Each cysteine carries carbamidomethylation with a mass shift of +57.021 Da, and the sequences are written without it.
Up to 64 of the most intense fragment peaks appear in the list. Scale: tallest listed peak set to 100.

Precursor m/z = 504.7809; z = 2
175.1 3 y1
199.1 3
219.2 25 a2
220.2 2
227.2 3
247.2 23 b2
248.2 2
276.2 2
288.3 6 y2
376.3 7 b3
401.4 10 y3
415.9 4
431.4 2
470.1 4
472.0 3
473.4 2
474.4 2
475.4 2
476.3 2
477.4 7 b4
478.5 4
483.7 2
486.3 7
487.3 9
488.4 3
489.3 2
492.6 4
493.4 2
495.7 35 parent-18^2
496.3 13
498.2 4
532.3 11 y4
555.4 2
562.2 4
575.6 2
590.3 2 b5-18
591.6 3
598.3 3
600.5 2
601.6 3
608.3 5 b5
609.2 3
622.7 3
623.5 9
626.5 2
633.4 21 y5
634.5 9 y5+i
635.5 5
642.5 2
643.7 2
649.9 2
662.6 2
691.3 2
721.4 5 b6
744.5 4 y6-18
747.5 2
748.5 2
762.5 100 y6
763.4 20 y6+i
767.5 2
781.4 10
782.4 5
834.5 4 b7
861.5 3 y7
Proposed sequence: FVETMLIR - confident, 99%
PTMs: none; Molecular formula: C46H77N11O12S; Calculated monoisotopic mass: 1007.5474 Da; Backbone bonds with an ion: 7 of 7; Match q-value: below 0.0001; Precursor neutral mass: 1007.547 Da

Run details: Source organism: Magallana gigas. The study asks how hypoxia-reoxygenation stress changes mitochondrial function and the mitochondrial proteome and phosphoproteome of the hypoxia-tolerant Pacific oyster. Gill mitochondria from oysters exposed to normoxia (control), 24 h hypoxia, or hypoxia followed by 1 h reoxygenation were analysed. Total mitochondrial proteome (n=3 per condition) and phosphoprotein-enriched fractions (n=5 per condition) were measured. Conditions of this sample: material: gill mitochondria; extract: phosphoprotein-enriched mitochondrial proteins. Peptides were produced with trypsin as the protease. Fragment m/z values are accurate only to about 0.5.